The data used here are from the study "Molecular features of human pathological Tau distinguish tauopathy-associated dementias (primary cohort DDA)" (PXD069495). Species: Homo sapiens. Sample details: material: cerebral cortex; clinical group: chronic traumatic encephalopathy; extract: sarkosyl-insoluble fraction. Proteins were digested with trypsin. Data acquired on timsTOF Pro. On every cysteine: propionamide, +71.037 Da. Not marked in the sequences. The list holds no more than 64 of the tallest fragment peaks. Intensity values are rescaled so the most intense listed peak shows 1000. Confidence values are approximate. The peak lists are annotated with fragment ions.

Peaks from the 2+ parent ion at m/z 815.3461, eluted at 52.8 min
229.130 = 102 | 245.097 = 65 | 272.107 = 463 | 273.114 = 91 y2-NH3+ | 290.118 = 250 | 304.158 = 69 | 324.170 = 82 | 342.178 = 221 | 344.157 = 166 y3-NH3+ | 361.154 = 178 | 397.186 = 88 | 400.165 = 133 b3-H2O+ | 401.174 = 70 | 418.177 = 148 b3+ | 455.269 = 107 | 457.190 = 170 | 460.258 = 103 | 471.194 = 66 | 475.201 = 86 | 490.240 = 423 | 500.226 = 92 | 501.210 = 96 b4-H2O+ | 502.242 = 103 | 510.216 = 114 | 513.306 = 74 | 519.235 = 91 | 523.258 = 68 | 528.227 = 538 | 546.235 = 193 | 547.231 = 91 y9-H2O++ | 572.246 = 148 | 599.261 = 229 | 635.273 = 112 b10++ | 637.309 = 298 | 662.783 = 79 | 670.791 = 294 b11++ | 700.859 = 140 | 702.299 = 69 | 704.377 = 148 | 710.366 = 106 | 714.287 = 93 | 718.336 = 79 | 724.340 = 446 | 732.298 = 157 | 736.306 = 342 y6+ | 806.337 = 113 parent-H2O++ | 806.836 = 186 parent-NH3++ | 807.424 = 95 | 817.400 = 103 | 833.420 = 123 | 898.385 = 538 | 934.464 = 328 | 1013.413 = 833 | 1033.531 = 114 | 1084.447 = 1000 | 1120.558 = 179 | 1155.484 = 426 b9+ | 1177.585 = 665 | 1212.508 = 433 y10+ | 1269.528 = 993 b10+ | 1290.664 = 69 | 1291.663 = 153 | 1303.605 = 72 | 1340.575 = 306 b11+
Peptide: DKCTDFLCSNADR - likely, 65%
Precursor neutral mass: 1628.678 Da